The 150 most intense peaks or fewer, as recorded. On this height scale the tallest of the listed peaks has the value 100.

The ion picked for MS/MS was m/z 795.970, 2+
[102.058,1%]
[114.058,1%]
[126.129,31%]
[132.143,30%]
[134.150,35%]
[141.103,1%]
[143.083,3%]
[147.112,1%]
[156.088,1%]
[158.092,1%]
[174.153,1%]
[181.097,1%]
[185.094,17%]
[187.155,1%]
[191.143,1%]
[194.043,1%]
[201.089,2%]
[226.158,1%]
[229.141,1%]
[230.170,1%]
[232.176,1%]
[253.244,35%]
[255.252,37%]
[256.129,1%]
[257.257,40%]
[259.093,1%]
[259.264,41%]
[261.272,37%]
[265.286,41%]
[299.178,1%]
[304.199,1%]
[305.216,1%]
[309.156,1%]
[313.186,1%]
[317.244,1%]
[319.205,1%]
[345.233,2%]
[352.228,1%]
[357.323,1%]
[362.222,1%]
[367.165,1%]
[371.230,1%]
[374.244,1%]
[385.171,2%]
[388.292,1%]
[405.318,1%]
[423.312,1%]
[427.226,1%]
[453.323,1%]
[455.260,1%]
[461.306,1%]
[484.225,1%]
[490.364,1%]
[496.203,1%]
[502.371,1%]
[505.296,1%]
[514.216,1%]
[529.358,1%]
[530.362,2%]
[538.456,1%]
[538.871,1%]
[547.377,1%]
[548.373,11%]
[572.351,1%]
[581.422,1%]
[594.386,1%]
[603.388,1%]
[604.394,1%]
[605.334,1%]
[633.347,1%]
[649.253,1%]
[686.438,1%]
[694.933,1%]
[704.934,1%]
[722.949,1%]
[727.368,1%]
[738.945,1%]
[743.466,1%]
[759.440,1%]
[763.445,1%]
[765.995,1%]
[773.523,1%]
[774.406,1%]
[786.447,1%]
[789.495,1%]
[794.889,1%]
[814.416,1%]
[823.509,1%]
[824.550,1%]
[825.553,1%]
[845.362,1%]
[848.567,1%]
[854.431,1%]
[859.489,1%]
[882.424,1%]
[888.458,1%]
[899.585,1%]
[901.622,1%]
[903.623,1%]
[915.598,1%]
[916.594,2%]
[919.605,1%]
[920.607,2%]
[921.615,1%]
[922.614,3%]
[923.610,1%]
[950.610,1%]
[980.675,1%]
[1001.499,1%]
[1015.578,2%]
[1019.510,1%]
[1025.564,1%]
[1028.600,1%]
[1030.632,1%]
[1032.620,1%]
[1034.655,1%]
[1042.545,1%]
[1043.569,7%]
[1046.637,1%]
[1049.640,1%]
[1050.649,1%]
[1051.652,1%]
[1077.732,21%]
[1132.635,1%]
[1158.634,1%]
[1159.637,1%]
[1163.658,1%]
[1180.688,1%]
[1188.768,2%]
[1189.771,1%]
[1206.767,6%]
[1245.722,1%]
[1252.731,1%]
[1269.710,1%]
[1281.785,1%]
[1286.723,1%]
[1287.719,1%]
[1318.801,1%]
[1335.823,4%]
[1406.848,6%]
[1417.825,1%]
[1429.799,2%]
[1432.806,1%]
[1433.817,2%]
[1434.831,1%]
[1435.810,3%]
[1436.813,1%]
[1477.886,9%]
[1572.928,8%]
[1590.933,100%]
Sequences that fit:
1. [Acetyl]-AAAEEPK[TMTpro]PK[TMTpro] - 0.99
Chemical formula: C59[13C]14H121N13[15N]4O21
Share of listed intensity explained: 48%
Neutral mass: 1589.925 Da
Order taken from the database: P8-K9
Peak identities: prec+ 1590.933, reporter 134.150, reporter 126.129, reporter 132.143, y4+ 1077.732, b2+ 185.094, y2+ 548.373, y8+ 1477.886, b7+ 1043.569, y5+ 1206.767, y7+ 1406.848, y6+ 1335.823, y2-H2O+ 530.362, a7+ 1015.578, y5-H2O+ 1188.768, b4+ 385.171, y3+ 980.675, b5+ 514.216, intact tag 305.216, b3+ 256.129, y5-H2O+ 13C 1189.771, b4-H2O+ 367.165, b7-H2O+ 1025.564, b5-H2O+ 496.203

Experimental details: Sample from Cricetulus griseus. enzyme=trypsin. The measurements were made on timsTOF Pro.